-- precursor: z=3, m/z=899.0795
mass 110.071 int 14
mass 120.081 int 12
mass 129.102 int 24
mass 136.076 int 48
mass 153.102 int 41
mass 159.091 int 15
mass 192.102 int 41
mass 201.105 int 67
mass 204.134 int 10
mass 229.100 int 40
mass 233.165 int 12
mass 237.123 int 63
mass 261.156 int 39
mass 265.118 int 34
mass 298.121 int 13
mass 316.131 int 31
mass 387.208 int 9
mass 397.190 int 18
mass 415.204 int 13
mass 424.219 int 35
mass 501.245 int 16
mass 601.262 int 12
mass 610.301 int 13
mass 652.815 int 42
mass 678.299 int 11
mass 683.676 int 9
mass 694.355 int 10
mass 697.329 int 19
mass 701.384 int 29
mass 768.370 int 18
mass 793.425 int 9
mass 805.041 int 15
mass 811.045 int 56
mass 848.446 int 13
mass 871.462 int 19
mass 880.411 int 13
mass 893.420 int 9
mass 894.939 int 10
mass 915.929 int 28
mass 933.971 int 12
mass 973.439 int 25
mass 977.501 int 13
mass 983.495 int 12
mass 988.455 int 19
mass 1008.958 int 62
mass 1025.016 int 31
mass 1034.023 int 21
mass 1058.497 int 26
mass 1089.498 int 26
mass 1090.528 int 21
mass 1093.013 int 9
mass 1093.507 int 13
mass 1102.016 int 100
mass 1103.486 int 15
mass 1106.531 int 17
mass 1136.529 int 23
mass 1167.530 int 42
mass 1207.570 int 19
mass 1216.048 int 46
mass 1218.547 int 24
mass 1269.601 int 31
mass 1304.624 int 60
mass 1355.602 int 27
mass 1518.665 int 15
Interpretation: YTPMSVADALQYHETGYASWYGGK
Posterior probability: 0.99
Mods: none
Formula: C123H171N29O38S
Monoisotopic mass: 2694.2061 Da
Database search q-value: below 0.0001
Protein match: Probable endolytic peptidoglycan transglycosylase RlpA (rlpA, B2UQM0)
Taxon: Akkermansia muciniphila
Precursor neutral mass: 2694.217 Da
Fragment ions: {"1102.016": "y20++", "201.105": "int(PM-CO)", "237.123": "a2", "1008.958": "y18++", "811.045": "y22+++", "136.076": "Imm-Y", "1216.048": "y22++", "1167.530": "y21++", "229.100": "int(PM)", "261.156": "y3", "424.219": "y4", "265.118": "b2", "316.131": "int(PMS)", "915.929": "y16++", "1355.602": "y12", "1089.498": "y10", "1058.497": "y19++", "973.439": "y17++", "129.102": "y1-H2O", "1218.547": "y11", "988.455": "y9", "697.329": "y6", "768.370": "y7", "159.091": "Imm-W", "1518.665": "y13", "110.071": "Imm-H", "298.121": "int(PMS-H2O)", "1093.507": "y20-NH3++", "415.204": "int(PMSV)", "610.301": "y5", "880.411": "y15++", "601.262": "y11-NH3++", "678.299": "y12++", "204.134": "y2", "1093.013": "y20-H2O++"}

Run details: The sample was prepared from Akkermansia muciniphila ATCC BAA-835. Conditions of this sample: strain: MucT (ATCC BAA-835); material: cells; medium: basal medium; treatment: vehicle control; time: 21 h. Peptides were produced with trypsin as the protease. Precursors were fragmented using HCD; instrument: Orbitrap Exploris 480.